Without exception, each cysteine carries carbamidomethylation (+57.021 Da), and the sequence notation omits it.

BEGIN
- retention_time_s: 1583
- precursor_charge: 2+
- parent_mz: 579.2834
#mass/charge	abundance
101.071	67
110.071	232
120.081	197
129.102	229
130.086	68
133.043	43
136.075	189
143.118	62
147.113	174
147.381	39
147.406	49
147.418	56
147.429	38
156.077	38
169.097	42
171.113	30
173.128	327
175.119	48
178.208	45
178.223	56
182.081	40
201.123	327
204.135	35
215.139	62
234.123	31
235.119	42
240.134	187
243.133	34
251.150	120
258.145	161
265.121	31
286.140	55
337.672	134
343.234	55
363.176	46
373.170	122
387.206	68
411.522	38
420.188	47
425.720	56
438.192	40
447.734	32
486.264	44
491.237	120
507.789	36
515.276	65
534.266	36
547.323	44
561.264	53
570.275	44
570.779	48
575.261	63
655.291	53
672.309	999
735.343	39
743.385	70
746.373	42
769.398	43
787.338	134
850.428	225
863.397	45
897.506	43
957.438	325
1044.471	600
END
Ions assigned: y1 = 182.08, y3 = 438.19, y4 = 575.26, y5 = 672.31, y6 = 787.34, y8 = 957.44, y9 = 1044.47, b2 = 201.12, b3 = 258.15, b5 = 486.26, y3-H2O = 420.19, y5-NH3 = 655.29, b3-H2O = 240.13, a2 = 173.13, precursor-H2O²⁺ = 570.28, precursor-NH3²⁺ = 570.78, GL-CO internal = 143.12, GL internal = 171.11, PH internal = 235.12, GLD internal = 286.14, PHQ internal = 363.18, SGLD internal = 373.17, PHQQ internal = 491.24, immonium Q = 101.07, immonium H = 110.07, immonium Y = 136.08
Possible sequences:
  ISGLDPHQQY: almost certain, 99%
Elemental formula: C51H76N14O17
Calculated monoisotopic mass: 1156.5513 Da
Mass error: +0.8 ppm
Explained intensity: 63%
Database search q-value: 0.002
Precursor neutral mass: 1156.552 Da
Peptide ends: one end was not made by the enzyme
Residues the ladder does not order: none

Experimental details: Experimental condition: run type: standard; material: synthetic tryptic peptide pool. Instrument = Orbitrap Fusion ETD; fragmentation = HCD. Source: synthetic peptides.